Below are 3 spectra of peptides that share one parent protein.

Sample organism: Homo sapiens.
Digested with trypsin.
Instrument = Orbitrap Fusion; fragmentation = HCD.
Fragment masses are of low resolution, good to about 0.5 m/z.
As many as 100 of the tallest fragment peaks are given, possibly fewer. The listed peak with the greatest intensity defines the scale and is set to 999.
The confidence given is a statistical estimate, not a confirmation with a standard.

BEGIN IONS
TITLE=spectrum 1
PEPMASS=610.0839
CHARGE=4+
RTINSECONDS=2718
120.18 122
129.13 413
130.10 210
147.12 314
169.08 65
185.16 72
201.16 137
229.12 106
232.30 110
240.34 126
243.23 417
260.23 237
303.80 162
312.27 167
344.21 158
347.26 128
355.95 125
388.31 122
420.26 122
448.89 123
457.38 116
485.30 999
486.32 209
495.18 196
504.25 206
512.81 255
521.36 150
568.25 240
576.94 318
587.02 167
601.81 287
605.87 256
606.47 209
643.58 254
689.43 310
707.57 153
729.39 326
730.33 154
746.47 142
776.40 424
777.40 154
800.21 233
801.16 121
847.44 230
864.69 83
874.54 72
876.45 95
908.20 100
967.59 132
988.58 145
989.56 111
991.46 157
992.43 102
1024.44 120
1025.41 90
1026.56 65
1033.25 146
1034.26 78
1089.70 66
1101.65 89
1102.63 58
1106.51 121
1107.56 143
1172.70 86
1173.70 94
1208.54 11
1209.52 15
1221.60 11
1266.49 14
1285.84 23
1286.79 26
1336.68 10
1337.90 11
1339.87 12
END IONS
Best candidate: KELHDSEGQQLALNKEIMILK
Confidence: 99%
Identified fragments:
* 147.12 = y1
* 260.23 = y2
* 504.25 = y4
* 746.47 = y6
* 874.54 = y7
* 988.58 = y8
* 1101.65 = y9
* 1172.70 = y10
* 587.02 = y10^2
* 1285.84 = y11
* 643.58 = y11^2
* 707.57 = y12^2
* 800.21 = y14^2
* 864.69 = y15^2
* 908.20 = y16^2
* 312.27 = b5^2
* 355.95 = b6^2
* 420.26 = b7^2
* 448.89 = b8^2
* 1024.44 = b9
* 512.81 = b9^2
* 1336.68 = b12
* 967.59 = b17^2
* 1033.25 = b18^2
* 689.43 = b18^3
* 1089.70 = b19^2
* 129.13 = y1-H2O
* 243.23 = y2-NH3
* 729.39 = y6-NH3
* 576.94 = b10^2 or y15^3
* 730.33 = y6-NH3 M+1
* 989.56 = y8 M+1
* 1025.41 = b9 M+1
* 1102.63 = y9 M+1

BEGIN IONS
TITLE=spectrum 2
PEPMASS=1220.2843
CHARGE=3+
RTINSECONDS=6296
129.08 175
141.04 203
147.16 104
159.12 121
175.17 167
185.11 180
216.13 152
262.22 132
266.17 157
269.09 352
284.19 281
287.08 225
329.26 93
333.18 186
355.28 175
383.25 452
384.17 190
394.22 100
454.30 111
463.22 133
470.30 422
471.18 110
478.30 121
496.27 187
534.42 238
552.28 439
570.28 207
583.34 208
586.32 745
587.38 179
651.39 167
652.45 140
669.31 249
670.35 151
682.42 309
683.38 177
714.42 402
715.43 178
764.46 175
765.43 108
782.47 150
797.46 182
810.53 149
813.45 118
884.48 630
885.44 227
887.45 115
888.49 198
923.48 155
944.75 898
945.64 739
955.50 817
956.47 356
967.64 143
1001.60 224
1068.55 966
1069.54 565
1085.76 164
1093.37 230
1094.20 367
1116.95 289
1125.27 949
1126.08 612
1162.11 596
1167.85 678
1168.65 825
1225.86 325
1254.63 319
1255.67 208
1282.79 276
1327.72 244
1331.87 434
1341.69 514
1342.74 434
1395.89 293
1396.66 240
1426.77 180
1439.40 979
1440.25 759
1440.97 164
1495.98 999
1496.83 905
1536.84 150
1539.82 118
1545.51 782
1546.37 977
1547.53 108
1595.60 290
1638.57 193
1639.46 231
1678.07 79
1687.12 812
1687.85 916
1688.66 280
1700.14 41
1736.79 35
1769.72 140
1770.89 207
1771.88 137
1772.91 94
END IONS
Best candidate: ASQPSVVISQVIDMRDEEFSVSSVLASDVIHASR
Confidence: 99%
Identified fragments:
* 175.17 = y1
* 262.22 = y2
* 333.18 = y3
* 470.30 = y4
* 583.34 = y5
* 682.42 = y6
* 797.46 = y7
* 884.48 = y8
* 955.50 = y9
* 478.30 = y9^2
* 1068.55 = y10
* 1254.63 = y12
* 1341.69 = y13
* 1225.86 = y22^2
* 1331.87 = y24^2
* 1395.89 = y25^2
* 1439.40 = y26^2
* 1495.98 = y27^2
* 1545.51 = y28^2
* 1638.57 = y30^2
* 1687.12 = y31^2
* 1125.27 = y31^3
* 159.12 = b2
* 287.08 = b3
* 570.28 = b6
* 669.31 = b7
* 782.47 = b8
* 1595.60 = b30^2
* 1678.07 = y31-H2O^2
* 141.04 = b2-H2O
* 269.09 = b3-H2O
* 454.30 = b5-NH3
* 552.28 = b6-H2O
* 651.39 = b7-H2O
* 764.46 = b8-H2O or y15^2
* 683.38 = y6 M+1
* 885.44 = y8 M+1
* 956.47 = y9 M+1
* 1069.54 = y10 M+1
* 1255.67 = y12 M+1
* 1342.74 = y13 M+1

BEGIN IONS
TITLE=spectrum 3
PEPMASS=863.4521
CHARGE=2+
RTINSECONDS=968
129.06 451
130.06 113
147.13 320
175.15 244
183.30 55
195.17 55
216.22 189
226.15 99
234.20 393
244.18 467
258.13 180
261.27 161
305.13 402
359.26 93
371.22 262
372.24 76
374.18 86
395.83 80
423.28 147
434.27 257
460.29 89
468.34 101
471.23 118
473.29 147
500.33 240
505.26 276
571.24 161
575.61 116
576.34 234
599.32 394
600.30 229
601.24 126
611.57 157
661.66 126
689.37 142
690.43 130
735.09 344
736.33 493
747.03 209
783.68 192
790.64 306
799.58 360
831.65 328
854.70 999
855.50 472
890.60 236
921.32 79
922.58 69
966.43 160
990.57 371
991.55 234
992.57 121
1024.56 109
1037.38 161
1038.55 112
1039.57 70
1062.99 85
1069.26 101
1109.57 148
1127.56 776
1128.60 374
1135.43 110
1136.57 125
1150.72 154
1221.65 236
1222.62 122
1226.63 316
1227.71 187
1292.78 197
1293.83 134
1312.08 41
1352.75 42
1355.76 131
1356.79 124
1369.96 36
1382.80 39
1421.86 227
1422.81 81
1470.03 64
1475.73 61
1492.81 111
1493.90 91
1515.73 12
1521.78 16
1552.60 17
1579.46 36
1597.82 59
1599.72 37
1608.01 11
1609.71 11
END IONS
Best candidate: KELEVHTEALAAEASK
Confidence: 99%
Identified fragments:
* 147.13 = y1
* 234.20 = y2
* 305.13 = y3
* 434.27 = y4
* 505.26 = y5
* 576.34 = y6
* 689.37 = y7
* 990.57 = y10
* 1127.56 = y11
* 1226.63 = y12
* 1355.76 = y13
* 735.09 = y14^2
* 1597.82 = y15
* 799.58 = y15^2
* 258.13 = b2
* 371.22 = b3
* 500.33 = b4
* 599.32 = b5
* 736.33 = b6
* 966.43 = b8
* 1037.38 = b9
* 1150.72 = b10
* 1221.65 = b11
* 611.57 = b11^2
* 1292.78 = b12
* 1421.86 = b13
* 1492.81 = b14
* 747.03 = b14^2
* 129.06 = y1-H2O
* 216.22 = y2-H2O
* 1109.57 = y11-H2O
* 1475.73 = b14-NH3
* 790.64 = b15^2 or y15-H2O^2
* 854.70 = precursor-H2O^2
* 372.24 = b3 M+1
* 991.55 = y10 M+1
* 1038.55 = b9 M+1
* 1128.60 = y11 M+1
* 1222.62 = b11 M+1
* 1227.71 = y12 M+1
* 1293.83 = b12 M+1
* 1356.79 = y13 M+1
* 1422.81 = b13 M+1
* 1493.90 = b14 M+1

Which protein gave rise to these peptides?
Serine/threonine-protein kinase MRCK alpha (CDC42BPA, Q5VT25).